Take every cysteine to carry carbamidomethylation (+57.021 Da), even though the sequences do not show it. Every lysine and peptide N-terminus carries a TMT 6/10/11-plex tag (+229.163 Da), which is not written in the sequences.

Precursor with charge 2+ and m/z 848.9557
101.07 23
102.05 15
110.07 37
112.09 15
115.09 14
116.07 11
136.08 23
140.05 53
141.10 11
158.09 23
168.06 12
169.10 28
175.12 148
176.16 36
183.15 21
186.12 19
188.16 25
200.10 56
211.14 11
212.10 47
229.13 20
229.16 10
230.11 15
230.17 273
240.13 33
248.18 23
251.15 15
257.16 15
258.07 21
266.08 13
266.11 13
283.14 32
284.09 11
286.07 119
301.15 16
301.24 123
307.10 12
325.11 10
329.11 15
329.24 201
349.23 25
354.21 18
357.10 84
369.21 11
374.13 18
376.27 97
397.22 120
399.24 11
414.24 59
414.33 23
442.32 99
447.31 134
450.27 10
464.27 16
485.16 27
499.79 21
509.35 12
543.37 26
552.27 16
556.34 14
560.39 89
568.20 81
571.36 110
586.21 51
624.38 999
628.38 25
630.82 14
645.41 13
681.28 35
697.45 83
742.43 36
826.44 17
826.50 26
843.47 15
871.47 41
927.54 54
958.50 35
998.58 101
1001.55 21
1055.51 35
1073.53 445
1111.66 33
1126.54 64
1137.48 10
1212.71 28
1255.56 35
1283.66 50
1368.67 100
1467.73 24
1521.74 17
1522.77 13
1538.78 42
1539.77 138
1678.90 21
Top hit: VLEGNESDPLPAAR
Chance of being right: 0.99
PTMs: only the fixed ones
Chemical formula: C70[13C]4H122N19[15N]O25
Calculated monoisotopic mass: 1695.8995 Da
Explained intensity: 60%
Bonds covered: 10 of 13
Protein match: 6-phosphogluconolactonase (NEMVEDRAFT_v1g160554, A7RMK1)
Residues: 209-222
Observed mass: 1695.897 Da
Peak identities: E immonium = 102.05, R-17 immonium = 112.09, int PA-28 = 141.10, y1-17 = 158.09, int PA = 169.10, y1 = 175.12, int PL-28 = 183.15, int PL = 211.14, y2-17 = 229.13, cleaved tag = 230.17, int PAA = 240.13, a1 = 301.24, b1 = 329.24, y4-17 = 397.22, y4 = 414.24, a2 = 414.33, b2 = 442.32, int PLPAA = 450.27, a3 = 543.37, b3 = 571.36, y6 = 624.38, b4 = 628.38, b5 = 742.43, y8 = 826.44, a6 = 843.47, b6 = 871.47, b7 = 958.50, b8-18 = 1055.51, b8 = 1073.53, y11 = 1126.54, b10 = 1283.66, y13 = 1368.67

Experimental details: The material is from Nematostella vectensis. Sample conditions: material: decellularized mesoglea (extracellular matrix). Protease: trypsin. The instrument in this experiment was Q Exactive.